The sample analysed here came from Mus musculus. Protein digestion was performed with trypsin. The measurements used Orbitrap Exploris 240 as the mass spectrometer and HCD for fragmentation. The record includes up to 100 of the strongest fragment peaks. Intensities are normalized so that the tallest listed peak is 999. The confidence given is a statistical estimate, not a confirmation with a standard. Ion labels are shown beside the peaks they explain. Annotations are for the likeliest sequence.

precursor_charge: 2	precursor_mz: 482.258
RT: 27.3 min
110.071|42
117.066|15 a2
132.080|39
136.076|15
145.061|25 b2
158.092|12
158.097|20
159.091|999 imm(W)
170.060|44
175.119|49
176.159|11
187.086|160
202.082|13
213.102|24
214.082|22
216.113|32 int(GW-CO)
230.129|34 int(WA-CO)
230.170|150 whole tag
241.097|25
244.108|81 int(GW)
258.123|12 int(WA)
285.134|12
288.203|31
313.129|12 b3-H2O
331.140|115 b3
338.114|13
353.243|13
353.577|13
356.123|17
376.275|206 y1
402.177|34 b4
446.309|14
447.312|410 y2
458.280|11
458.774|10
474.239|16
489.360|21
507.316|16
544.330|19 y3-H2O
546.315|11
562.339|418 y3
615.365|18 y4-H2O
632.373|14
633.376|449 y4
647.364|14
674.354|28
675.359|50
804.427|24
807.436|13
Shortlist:
1. SGWADAK(tmt): 95%
Modified residues: a TMT 6/10/11-plex tag on K7 | Chemical formula: C40[13C]4H67N10[15N]O13 | Monoisotopic mass: 962.5024 Da | Explained intensity: 79% | Cleavages seen: 5 of 6 | Protein match: Histidine ammonia-lyase (Hal, P35492) | Protein positions: 278-284 | Organism: Mus musculus | Observed mass: 962.501 Da